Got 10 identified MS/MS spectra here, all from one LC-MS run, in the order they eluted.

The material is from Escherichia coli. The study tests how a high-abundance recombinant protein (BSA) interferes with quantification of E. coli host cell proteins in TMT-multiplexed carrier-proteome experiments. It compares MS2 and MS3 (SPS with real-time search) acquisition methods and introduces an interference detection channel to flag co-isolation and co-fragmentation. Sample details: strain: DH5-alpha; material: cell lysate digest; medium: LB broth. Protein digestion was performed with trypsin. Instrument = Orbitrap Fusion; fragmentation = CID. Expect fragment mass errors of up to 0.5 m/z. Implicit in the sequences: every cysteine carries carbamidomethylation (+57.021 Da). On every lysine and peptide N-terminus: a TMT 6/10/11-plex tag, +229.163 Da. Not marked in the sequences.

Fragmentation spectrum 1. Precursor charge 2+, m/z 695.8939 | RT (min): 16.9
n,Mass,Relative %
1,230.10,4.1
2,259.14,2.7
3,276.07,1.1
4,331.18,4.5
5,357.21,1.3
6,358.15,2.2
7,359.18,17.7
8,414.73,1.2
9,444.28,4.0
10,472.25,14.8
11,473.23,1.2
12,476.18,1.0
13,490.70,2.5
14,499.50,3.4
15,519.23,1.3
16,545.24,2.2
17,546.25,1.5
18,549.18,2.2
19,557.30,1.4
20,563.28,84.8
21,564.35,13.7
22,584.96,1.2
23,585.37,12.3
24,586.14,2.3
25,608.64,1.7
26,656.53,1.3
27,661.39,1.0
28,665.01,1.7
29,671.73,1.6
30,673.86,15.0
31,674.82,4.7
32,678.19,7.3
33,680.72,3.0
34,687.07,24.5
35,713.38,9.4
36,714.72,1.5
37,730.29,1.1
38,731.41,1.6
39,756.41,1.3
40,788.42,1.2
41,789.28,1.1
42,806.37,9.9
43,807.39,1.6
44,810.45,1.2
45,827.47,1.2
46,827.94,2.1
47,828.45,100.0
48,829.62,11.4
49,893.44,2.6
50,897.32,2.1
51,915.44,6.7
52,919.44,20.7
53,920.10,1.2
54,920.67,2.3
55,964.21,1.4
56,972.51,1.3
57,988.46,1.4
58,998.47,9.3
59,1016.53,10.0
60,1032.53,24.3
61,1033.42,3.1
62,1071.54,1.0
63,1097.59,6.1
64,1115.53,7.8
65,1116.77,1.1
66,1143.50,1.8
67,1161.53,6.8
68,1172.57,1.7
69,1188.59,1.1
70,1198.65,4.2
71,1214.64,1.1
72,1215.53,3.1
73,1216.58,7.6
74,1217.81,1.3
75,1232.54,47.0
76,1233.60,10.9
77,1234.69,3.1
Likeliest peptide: EILQDSTVTR (near certain)
PTMs: only the fixed ones
Intensity explained: 73%
Fragment ions:
259.14 y2-NH3
331.18 a1
358.15 y3-NH3
359.18 b1
444.28 a2
472.25 b2
473.23 b2 13C
545.24 y5-H2O
563.28 y5
564.35 y5 13C
585.37 b3
678.19 y6
687.07 precursor-H2O++
713.38 b4
806.37 y7
807.39 y7 13C
828.45 b5
829.62 b5 13C
897.32 b6-H2O
915.44 b6
919.44 y8
998.47 b7-H2O
1016.53 b7
1032.53 y9
1033.42 y9 13C
1097.59 b8-H2O
1115.53 b8
1198.65 b9-H2O
1216.58 b9

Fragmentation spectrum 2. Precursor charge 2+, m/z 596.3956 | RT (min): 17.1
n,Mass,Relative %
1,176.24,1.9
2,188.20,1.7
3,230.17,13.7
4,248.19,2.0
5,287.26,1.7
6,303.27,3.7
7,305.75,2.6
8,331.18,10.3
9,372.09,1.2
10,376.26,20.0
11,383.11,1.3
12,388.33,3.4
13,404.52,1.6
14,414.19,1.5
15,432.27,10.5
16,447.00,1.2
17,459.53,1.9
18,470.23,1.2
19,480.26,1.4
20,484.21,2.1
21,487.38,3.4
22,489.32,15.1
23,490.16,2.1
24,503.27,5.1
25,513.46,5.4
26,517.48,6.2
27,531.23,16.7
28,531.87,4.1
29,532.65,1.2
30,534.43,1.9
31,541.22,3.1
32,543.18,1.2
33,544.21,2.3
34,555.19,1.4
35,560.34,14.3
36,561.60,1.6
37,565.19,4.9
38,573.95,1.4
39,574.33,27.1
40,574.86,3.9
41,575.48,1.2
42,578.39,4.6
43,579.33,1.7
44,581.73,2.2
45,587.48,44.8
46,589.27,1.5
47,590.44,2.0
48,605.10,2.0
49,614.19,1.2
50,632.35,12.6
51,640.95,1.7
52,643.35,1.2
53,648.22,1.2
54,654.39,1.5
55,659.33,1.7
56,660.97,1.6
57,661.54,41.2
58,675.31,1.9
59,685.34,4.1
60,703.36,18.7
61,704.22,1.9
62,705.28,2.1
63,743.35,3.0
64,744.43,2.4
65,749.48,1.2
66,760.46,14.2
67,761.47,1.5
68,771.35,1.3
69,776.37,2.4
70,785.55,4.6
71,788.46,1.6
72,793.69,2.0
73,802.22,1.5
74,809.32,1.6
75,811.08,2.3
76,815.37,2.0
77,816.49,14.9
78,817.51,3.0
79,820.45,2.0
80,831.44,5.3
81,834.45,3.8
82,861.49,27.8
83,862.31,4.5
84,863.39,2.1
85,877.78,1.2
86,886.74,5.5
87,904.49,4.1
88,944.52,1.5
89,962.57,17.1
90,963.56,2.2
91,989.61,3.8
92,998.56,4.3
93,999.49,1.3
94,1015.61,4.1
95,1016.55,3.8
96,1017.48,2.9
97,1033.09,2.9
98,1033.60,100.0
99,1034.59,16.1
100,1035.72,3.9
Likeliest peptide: TTVTALK (near certain)
PTMs: only the fixed ones
Intensity explained: 45%
Fragment ions:
303.27 a1
331.18 b1
376.26 y1
432.27 b2
489.32 y2
490.16 y2 13C
503.27 a3
531.23 b3
560.34 y3
587.48 precursor-H2O++
632.35 b4
661.54 y4
685.34 b5-H2O
703.36 b5
704.22 b5 13C
760.46 y5
761.47 y5 13C
816.49 b6
817.51 b6 13C
861.49 y6
862.31 y6 13C

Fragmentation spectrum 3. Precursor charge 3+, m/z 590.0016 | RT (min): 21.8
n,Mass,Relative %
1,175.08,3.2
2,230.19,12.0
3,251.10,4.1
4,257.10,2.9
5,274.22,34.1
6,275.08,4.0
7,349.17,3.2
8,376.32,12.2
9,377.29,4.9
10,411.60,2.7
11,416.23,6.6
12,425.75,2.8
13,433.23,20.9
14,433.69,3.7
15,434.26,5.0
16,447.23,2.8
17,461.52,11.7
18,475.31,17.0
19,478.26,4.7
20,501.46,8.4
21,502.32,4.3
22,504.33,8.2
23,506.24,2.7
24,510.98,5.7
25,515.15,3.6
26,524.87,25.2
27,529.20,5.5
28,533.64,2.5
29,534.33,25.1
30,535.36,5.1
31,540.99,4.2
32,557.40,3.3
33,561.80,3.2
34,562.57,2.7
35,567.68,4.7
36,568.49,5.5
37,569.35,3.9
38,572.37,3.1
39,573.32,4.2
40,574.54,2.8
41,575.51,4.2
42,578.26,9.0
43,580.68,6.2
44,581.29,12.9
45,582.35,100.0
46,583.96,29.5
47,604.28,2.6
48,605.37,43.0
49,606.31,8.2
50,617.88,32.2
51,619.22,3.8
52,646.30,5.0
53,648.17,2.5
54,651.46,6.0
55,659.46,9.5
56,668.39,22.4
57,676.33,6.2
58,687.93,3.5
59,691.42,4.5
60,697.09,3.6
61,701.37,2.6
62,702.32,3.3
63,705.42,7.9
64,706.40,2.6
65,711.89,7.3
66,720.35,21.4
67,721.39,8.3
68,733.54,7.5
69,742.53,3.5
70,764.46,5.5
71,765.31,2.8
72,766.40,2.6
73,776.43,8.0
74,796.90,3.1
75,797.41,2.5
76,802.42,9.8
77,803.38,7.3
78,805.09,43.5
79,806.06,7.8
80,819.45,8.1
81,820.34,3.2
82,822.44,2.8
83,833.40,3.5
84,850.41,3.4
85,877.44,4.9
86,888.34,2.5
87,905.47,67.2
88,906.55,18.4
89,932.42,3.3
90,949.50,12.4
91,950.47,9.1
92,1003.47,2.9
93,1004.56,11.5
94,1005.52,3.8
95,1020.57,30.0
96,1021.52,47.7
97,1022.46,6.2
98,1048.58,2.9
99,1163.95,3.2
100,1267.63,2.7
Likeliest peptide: RDWYVVDATGK (near certain)
PTMs: only the fixed ones
Intensity explained: 44%
Fragment ions:
376.32 y1
416.23 y2-NH3
433.23 y2
475.31 b5++
524.87 b6++
534.33 y3
535.36 y3 13C
582.35 b7++
583.96 precursor-H2O+++
605.37 y4
606.31 y4 13C
617.88 b8++
659.46 b9-H2O++ or a3
668.39 b9++
720.35 y5
721.39 y5 13C
802.42 y6-NH3
819.45 y6
820.34 y6 13C
833.40 b4-NH3
850.41 b4
949.50 b5
950.47 b5 13C
1048.58 b6
1267.63 y9

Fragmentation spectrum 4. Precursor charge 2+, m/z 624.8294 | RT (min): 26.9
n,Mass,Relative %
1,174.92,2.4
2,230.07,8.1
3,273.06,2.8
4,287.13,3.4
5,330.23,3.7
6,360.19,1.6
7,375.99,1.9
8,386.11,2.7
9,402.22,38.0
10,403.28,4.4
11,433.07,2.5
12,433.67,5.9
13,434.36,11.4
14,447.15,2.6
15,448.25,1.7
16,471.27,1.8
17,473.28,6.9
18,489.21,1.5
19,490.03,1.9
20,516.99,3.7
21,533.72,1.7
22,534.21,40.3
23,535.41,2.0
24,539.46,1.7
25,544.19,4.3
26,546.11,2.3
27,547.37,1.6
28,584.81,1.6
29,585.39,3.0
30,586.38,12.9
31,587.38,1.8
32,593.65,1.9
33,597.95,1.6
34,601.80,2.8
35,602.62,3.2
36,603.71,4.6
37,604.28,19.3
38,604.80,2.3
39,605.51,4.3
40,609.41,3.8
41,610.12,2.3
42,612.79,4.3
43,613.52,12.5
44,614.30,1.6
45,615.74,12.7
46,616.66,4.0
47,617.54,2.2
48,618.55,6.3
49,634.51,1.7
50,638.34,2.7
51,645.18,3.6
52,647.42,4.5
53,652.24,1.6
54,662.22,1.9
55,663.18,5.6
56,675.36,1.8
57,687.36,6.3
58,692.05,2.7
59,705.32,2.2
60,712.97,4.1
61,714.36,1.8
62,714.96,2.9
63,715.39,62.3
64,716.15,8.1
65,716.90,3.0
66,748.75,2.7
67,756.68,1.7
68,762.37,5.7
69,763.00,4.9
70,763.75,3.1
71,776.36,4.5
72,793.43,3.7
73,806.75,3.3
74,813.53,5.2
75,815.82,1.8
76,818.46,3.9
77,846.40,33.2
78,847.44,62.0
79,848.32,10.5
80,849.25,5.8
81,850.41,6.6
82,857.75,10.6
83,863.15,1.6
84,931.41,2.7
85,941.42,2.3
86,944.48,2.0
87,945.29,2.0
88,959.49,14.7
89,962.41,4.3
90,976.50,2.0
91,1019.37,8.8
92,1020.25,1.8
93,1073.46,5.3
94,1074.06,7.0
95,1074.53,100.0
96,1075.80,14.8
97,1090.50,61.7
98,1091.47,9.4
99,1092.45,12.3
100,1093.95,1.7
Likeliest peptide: GDALEMLDR (near certain)
PTMs: only the fixed ones
Intensity explained: 53%
Fragment ions:
287.13 b1
402.22 b2
403.28 y3
473.28 b3
534.21 y4
586.38 b4
587.38 b4 13C
615.74 precursor-H2O++
687.36 a5
715.39 b5
776.36 y6
818.46 a6
846.40 b6
847.44 y7
848.32 y7 13C
941.42 b7-H2O
944.48 y8-H2O
959.49 b7
962.41 y8
1074.53 b8

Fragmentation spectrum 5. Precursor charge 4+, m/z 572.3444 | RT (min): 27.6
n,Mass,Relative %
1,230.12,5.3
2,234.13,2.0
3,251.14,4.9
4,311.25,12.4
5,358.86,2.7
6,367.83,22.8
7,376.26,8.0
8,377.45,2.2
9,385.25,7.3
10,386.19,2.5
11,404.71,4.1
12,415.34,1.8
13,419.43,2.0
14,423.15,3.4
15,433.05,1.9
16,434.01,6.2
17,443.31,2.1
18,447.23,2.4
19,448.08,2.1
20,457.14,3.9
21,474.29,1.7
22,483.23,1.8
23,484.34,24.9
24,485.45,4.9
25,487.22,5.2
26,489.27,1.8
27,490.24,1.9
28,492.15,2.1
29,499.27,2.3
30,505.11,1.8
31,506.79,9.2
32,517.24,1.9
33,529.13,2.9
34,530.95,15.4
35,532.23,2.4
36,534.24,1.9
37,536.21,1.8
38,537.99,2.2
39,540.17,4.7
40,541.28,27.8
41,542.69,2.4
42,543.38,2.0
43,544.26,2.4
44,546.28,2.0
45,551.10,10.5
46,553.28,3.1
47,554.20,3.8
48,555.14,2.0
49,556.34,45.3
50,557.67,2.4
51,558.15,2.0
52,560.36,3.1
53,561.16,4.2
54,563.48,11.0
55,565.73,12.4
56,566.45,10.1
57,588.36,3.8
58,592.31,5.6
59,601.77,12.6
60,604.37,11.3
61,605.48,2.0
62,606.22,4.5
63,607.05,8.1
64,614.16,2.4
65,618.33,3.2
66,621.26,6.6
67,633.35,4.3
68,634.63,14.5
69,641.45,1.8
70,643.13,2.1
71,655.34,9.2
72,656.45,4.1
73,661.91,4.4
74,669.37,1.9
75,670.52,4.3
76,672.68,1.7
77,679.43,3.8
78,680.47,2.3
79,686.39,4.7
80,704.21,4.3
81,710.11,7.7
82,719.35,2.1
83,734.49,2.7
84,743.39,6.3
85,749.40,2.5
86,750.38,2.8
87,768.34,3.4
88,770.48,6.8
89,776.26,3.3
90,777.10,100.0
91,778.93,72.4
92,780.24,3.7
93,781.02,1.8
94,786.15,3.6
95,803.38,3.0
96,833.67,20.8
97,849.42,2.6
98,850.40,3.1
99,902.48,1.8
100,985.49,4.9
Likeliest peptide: EASAQGKPPLDIHVLPR (near certain)
PTMs: only the fixed ones
Intensity explained: 34%
Fragment ions:
311.25 y5++
367.83 y6++
385.25 y3
386.19 y3 13C
484.34 y4
485.45 y4 13C
565.73 b7++
588.36 b4
601.77 b13+++
604.37 y5-NH3
605.48 y5-NH3 13C
734.49 y6
777.10 b11++
833.67 b12++
849.42 y7

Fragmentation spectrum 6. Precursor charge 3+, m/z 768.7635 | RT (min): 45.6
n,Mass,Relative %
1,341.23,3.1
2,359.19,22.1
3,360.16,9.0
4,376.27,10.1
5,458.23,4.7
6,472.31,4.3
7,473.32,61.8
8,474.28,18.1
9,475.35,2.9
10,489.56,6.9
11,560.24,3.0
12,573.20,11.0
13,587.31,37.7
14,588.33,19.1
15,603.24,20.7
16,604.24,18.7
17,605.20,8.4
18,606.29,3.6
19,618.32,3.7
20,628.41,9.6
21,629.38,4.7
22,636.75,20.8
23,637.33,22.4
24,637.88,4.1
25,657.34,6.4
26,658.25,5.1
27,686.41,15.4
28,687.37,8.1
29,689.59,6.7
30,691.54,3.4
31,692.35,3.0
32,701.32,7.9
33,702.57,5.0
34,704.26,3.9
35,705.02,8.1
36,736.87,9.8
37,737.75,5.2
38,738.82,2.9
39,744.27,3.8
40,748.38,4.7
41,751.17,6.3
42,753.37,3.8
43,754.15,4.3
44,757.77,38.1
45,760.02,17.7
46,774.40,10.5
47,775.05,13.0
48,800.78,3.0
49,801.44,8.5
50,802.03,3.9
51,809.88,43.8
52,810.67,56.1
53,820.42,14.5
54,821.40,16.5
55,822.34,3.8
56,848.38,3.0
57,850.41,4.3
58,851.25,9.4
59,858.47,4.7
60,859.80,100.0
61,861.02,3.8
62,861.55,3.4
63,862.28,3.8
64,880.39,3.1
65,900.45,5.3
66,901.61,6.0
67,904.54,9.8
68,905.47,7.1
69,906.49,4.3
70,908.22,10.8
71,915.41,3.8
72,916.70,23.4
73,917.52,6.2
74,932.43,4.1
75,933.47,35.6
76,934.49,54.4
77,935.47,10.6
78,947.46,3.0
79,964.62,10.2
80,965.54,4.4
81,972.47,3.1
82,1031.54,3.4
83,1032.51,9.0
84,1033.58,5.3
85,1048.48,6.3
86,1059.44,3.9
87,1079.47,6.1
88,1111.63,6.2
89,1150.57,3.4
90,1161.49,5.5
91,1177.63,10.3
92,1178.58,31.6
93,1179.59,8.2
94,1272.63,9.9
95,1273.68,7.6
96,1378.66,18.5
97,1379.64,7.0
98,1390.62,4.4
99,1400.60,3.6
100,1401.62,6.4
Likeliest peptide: EIGVETGGSNVQFAVNPK (near certain)
PTMs: only the fixed ones
Intensity explained: 41%
Fragment ions:
359.19 b1
376.27 y1
472.31 b2
473.32 y2
474.28 y2 13C
587.31 y3
588.33 y3 13C
628.41 b4
629.38 b4 13C
637.33 b11++
686.41 y4
687.37 y4 13C
774.40 y13++ or b13++
809.88 b14++
858.47 b6
859.80 b15++
904.54 y6
905.47 y6 13C
915.41 b7
916.70 b16++
964.62 y17-H2O++
972.47 b8
1032.51 y7
1033.58 y7 13C
1272.63 b11
1273.68 b11 13C

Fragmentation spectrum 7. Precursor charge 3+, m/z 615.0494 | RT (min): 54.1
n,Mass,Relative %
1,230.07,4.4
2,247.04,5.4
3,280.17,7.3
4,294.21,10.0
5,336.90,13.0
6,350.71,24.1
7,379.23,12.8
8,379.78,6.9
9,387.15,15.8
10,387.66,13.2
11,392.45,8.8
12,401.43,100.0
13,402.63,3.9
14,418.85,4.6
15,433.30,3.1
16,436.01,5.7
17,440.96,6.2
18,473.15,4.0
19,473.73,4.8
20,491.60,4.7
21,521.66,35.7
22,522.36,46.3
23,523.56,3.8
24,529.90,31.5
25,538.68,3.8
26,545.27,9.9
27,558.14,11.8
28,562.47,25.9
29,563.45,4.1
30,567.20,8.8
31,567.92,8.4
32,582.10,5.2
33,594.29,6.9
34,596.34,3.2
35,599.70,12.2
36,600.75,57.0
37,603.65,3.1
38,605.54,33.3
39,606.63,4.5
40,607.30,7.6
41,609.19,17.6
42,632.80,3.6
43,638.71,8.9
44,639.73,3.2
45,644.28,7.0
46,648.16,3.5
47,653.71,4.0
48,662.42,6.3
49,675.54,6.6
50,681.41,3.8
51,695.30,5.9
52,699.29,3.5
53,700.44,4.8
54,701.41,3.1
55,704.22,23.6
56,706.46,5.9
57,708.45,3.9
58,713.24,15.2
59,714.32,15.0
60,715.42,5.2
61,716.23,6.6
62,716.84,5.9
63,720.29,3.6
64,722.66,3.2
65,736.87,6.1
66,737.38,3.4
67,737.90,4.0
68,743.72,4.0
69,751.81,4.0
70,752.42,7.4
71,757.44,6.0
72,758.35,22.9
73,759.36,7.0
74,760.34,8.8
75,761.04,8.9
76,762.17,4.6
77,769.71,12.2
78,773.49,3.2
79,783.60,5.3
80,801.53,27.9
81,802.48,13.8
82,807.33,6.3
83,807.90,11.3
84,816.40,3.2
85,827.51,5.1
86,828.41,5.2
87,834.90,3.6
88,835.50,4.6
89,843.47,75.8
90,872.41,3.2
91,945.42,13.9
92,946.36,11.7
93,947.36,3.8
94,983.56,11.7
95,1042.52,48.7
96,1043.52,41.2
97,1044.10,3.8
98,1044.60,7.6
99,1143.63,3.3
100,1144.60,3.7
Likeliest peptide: KLTPPQISTLMR (near certain)
PTMs: only the fixed ones
Intensity explained: 31%
Fragment ions:
294.21 b1++
350.71 b2++
401.43 b3++
521.66 y9++
562.47 b6++
607.30 y5
609.19 precursor-H2O+++
700.44 b2
713.24 b9++
720.29 y6
769.71 b10++
773.49 a3
801.53 b3
802.48 b3 13C
945.42 y8
1042.52 y9
1143.63 y10

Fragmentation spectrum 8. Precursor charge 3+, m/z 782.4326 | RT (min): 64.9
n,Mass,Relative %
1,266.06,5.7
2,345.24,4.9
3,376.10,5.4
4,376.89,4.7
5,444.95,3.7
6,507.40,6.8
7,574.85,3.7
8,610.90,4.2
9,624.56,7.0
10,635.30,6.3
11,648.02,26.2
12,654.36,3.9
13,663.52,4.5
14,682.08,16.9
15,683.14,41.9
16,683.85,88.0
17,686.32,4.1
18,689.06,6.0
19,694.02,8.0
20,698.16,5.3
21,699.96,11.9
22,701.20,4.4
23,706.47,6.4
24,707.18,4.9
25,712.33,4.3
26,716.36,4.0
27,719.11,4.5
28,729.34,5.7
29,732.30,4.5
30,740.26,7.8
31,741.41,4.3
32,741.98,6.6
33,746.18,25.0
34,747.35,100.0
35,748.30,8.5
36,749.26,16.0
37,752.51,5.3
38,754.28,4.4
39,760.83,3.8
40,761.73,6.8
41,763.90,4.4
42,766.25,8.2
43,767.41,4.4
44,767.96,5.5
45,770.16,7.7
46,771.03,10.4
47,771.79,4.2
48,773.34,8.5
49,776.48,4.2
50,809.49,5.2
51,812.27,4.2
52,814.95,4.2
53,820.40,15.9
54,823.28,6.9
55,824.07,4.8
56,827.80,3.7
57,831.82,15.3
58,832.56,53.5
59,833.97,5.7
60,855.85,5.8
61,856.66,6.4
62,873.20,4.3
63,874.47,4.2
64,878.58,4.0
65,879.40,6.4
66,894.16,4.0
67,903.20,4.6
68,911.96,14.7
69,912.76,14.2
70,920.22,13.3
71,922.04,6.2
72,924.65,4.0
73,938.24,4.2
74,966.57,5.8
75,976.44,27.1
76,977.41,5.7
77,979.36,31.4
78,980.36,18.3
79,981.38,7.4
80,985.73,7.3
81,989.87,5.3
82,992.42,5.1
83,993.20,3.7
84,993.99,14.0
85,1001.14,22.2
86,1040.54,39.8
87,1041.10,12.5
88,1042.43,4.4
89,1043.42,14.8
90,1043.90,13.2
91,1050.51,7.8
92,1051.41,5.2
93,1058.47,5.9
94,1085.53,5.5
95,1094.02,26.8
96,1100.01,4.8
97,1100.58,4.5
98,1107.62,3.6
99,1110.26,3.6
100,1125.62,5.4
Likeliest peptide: DVRPPAELISSMNAQMK (very likely)
PTMs: only the fixed ones
Intensity explained: 10%
Fragment ions:
345.24 b1
507.40 y2
635.30 y3
706.47 y4
820.40 y5 or b13++
920.22 b15++
976.44 b7-H2O or b16-H2O++
1001.14 y16++
1107.62 b8
1125.62 y8

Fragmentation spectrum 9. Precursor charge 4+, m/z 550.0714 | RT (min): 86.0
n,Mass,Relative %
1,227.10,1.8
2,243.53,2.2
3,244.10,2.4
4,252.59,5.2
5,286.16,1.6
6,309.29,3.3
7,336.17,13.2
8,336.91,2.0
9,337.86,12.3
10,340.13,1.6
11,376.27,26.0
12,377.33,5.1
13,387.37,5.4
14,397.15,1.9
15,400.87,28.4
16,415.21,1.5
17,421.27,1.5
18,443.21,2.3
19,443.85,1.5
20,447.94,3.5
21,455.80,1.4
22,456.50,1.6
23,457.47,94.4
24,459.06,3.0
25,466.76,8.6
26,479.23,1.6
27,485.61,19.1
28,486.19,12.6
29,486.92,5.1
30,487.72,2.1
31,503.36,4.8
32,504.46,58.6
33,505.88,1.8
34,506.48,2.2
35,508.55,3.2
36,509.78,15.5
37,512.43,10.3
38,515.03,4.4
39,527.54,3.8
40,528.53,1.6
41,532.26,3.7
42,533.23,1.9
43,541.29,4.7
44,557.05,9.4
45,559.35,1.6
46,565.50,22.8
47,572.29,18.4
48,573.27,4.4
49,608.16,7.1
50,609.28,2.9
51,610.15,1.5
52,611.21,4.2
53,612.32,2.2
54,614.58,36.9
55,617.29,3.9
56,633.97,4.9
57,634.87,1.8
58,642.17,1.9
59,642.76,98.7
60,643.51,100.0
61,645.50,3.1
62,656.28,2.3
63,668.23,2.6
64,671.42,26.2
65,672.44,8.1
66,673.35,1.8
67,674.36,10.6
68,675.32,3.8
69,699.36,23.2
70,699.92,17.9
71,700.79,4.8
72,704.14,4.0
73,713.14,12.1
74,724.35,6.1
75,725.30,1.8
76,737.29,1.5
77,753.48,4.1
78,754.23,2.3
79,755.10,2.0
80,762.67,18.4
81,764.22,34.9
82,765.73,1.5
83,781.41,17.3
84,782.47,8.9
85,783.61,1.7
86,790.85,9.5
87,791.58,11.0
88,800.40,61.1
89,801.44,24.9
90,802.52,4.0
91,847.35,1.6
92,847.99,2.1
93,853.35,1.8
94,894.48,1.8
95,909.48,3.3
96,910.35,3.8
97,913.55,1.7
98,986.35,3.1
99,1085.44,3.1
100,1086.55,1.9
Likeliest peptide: GDLGVEIGDPELVGIQK (near certain)
PTMs: only the fixed ones
Intensity explained: 62%
Fragment ions:
336.17 b5++
337.86 y4++
376.27 y1
377.33 y1 13C
400.87 b6++
457.47 b7++
485.61 b8++
504.46 y2
557.05 y8++
572.29 b4
573.27 b4 13C
614.58 y9++
642.76 y10++
671.42 b5
672.44 b5 13C
674.36 y4
675.32 y4 13C
699.36 y11++
713.14 b12++
762.67 b13++
764.22 y12++
790.85 b14++
800.40 b6
801.44 b6 13C

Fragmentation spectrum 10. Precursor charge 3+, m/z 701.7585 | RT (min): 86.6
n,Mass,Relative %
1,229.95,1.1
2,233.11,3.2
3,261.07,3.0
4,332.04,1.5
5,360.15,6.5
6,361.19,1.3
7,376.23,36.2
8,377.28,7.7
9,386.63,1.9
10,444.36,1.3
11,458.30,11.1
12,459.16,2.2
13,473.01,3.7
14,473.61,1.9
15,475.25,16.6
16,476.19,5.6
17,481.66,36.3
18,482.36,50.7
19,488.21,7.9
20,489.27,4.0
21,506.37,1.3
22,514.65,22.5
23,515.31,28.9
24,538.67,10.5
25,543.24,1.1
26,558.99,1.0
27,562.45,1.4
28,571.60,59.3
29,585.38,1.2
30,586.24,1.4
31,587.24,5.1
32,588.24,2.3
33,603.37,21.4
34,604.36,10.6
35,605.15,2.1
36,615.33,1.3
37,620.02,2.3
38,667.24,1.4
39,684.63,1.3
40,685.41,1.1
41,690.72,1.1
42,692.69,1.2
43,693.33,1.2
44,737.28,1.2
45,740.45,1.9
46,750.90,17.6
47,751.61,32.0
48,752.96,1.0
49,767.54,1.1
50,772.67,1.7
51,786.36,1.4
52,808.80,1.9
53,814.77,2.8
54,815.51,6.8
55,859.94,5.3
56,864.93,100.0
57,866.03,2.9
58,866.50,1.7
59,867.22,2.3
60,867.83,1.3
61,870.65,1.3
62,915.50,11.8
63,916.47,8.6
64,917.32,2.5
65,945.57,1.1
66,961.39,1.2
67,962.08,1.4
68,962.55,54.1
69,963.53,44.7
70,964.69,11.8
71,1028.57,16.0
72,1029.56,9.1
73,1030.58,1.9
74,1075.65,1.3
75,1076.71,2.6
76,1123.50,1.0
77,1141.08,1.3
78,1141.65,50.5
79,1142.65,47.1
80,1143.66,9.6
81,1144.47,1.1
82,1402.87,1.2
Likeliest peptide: TIVDQELLPYVQVK (near certain)
PTMs: only the fixed ones
Intensity explained: 60%
Fragment ions:
376.23 y1
377.28 y1 13C
458.30 y2-NH3 or b6++
475.25 y2
476.19 y2 13C
481.66 y6++
514.65 b7++
538.67 y7++
571.60 b8++
603.37 y3
604.36 y3 13C
620.02 b9++
750.90 b11++
864.93 b13++
915.50 b6
916.47 b6 13C
962.55 y6
1028.57 b7
1029.56 b7 13C
1075.65 y7
1141.65 b8